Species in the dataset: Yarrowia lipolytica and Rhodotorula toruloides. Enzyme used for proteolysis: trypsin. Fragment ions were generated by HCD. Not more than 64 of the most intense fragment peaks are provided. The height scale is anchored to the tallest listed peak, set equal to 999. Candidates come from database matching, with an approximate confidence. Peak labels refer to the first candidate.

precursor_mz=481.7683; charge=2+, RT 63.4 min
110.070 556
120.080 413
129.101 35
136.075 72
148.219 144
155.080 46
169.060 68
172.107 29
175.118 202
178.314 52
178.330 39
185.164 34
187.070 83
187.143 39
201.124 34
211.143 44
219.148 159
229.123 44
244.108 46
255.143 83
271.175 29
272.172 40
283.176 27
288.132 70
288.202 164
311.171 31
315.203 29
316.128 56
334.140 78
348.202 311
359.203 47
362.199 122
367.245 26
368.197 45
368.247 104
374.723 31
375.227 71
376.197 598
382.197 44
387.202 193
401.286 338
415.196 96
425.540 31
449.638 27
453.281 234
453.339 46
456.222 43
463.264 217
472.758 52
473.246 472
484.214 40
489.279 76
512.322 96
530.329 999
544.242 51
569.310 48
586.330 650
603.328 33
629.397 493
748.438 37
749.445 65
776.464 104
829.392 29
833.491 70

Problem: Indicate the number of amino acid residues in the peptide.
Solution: Its length is 8 residues.

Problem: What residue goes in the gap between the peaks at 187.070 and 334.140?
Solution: The interval measures 147.070 and matches phenylalanine (F), residue mass 147.068.

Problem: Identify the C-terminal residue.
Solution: R = arginine.

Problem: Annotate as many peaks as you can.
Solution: 120.080 (imm. F); 169.060 (b2-H2O); 175.118 (y1); 187.070 (b2); 271.175 (y2-NH3); 288.202 (y2); 315.203 (y5++); 316.128 (b3-H2O); 334.140 (b3); 401.286 (y3); 415.196 (b4-H2O); 472.758 (precursor-H2O++); 512.322 (y4-H2O); 530.329 (y4); 544.242 (b5-H2O); 629.397 (y5); 776.464 (y6); 833.491 (y7)

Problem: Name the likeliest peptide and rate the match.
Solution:
1) EGFVELIR - very high

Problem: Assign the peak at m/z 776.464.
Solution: The peak at m/z 776.464 is the ion y6, which here means the last 6 residues (FVELIR), charge 1+.

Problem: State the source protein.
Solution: Citrate synthase (RHTO0S_29e00408g, A0A061BRH6, Rhodotorula toruloides), residues 242 to 249 (shared; other genes: 1).

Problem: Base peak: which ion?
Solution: Ion: y4. m/z: 530.329. Corresponds to the last 4 residues (ELIR), charge 1+.